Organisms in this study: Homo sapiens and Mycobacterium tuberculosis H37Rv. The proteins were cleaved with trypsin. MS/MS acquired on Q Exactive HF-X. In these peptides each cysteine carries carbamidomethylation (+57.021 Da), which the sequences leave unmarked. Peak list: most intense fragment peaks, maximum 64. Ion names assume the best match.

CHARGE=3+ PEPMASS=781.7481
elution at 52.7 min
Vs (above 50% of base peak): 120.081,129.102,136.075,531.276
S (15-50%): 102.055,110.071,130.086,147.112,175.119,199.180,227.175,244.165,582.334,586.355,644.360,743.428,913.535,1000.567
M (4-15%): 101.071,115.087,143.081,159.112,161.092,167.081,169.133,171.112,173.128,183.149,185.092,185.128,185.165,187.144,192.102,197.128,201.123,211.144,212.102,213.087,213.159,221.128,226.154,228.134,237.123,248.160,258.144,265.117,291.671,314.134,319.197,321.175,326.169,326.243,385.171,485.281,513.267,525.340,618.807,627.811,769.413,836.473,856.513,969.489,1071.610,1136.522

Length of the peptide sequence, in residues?
23 amino acid residues.

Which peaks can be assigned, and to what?
147.112: y1+, 319.197: y3+, 531.276: y5+, 644.360: y6+, 743.428: y7+, 856.513: y8+, 913.535: y9+, 1000.567: y10+, 1071.610: y11+, 227.175: b2+, 326.243: b3+, 525.340: b5+, 769.413: b7+, 969.489: b9+, 129.102: y1-H2O+, 130.086: y1-NH3+, 201.123: y2-NH3+, 513.267: y5-H2O+, 199.180: a2+, 258.144: int. SGL, 314.134: int. PDT, 326.169: int. IPD, 385.171: int. PDTA, 101.071: imm. Q, 102.055: imm. E

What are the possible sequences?
ILVQAN[+0.9840]EAETTTASGLVIPDTAK
Reliability: probable, 95%

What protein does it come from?
Co-chaperonin GroES (groES, P9WPE5, Mycobacterium tuberculosis), residues 13 to 35.